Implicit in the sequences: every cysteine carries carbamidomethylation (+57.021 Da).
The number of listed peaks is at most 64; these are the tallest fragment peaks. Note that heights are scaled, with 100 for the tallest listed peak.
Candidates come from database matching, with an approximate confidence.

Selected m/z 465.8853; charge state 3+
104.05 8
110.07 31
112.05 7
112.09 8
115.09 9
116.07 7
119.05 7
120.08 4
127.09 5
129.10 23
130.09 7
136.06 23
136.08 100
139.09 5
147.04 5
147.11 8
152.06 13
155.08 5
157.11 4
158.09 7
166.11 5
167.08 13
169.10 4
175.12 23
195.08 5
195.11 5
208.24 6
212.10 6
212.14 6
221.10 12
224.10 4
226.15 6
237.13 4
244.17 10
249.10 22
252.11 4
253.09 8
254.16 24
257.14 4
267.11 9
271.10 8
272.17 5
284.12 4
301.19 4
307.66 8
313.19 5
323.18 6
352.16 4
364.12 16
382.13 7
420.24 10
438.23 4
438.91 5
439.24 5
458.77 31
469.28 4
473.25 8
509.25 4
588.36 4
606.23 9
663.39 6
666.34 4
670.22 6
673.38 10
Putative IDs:
  EHDPRPPS[Phospho]VGPK, good, 90%
Chemical formula: C57H91N18O21P | Monoisotopic mass: 1394.6344 Da
Identified fragments:
* 110.07 = H immonium
* 112.09 = R-NH3 immonium
* 129.10 = y1-H2O+
* 130.09 = y1-NH3+
* 147.11 = y1+
* 226.15 = y2-H2O+
* 244.17 = y2+
* 249.10 = b2-H2O+
* 267.11 = b2+
* 301.19 = y3+
* 364.12 = b3-H2O+
* 382.13 = b3+
* 458.77 = y9-H3PO4++
* 469.28 = y5-H3PO4+
* 663.39 = y7-H3PO4+

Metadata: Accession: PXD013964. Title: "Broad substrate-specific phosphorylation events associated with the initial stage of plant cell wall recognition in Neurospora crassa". Taxon: Neurospora crassa. Experimental condition: strain: FGSC 2489; genotype: wild type; medium: Vogel's salts, pre-grown on 2% sucrose; treatment: D-glucose; dose: 2 mM; time: 2 minute; extract: IMAC phosphopeptide enrichment. The protease used was trypsin. The instrument used was Q Exactive.